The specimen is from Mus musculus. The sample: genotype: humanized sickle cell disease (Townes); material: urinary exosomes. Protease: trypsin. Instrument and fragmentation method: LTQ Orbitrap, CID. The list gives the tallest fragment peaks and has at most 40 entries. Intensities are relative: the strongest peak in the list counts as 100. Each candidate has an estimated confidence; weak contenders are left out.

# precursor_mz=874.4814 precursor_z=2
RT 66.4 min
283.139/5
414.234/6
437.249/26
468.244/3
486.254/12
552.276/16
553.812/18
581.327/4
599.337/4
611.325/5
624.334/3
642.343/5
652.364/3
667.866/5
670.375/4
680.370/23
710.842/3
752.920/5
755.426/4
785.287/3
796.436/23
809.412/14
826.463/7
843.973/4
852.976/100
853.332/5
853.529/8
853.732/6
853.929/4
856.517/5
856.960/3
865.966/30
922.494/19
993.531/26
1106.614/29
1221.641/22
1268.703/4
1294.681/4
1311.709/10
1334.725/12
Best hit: (+43.01)-LSGLLDLALEKDYVR
Probability: 0.85
Mods: carbamylation on the N-terminus; Precursor error: -1.9 ppm; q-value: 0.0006; Measured neutral mass: 1746.948 Da; Order not fixed by the main ion series: G3-L4, Y13-R15
Identified fragments:
  283.139 b3-H2O
  414.234 b4
  437.249 y3
  486.254 int(LEKD)
  552.276 y4
  553.812 y9^2
  611.325 y10^2
  624.334 b6-H2O
  642.343 b6
  667.866 y11^2
  680.370 y5
  752.920 y13^2
  755.426 b7
  796.436 y14^2
  809.412 y6
  826.463 b8
  865.966 precursor-NH3^2
  922.494 y7
  993.531 y8
  1106.614 y9
  1221.641 y10
  1294.681 b12-NH3
  1311.709 b12
  1334.725 y11